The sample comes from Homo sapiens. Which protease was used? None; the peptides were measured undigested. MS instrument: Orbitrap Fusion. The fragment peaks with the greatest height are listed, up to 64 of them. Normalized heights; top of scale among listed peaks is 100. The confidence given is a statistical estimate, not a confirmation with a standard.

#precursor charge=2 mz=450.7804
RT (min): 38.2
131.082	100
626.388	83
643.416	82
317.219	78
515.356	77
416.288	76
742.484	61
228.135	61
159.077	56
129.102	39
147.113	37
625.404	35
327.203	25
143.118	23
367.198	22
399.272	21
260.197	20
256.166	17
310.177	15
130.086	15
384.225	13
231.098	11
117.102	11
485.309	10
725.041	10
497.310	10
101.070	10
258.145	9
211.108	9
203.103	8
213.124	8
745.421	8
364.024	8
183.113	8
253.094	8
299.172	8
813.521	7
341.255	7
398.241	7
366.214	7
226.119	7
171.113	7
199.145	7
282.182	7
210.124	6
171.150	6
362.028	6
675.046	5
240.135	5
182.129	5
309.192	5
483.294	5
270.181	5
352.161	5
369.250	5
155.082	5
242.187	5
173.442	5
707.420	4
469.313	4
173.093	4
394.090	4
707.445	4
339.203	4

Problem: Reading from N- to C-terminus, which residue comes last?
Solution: The residue is lysine (K).

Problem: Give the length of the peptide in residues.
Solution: Length: 9 residues.

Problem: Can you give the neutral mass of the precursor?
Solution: Neutral mass: 899.546 Da; formula: (m/z − 1.00728) × 2.

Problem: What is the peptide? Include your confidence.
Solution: SAVQVVGLK, probability 0.99

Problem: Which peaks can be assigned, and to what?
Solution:
147.113 y1
260.197 y2
317.219 y3
416.288 y4
515.356 y5
643.416 y6
742.484 y7
813.521 y8
159.077 b2
258.145 b3
129.102 y1-H2O
130.086 y1-NH3
242.187 y2-H2O
626.388 y6-NH3
240.135 b3-H2O
131.082 a2
143.118 internal AV-CO
171.113 internal AV
171.150 internal VV-CO
199.145 internal VV
228.135 internal VQ
256.166 internal VVG
270.181 internal VGL
299.172 internal AVQ
327.203 internal VQV
369.250 internal VVGL
384.225 internal QVVG
398.241 internal AVQV
101.070 Q immonium

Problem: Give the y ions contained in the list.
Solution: y1, y2, y3, y4, y5, y6, y7 and y8.

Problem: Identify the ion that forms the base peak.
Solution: At m/z 131.082 the ion is a2, which denotes the first 2 residues (SA), charge 1+, minus CO.

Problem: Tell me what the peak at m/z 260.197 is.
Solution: The peak at m/z 260.197 is assigned to y2, which represents the last 2 residues (LK), charge 1+.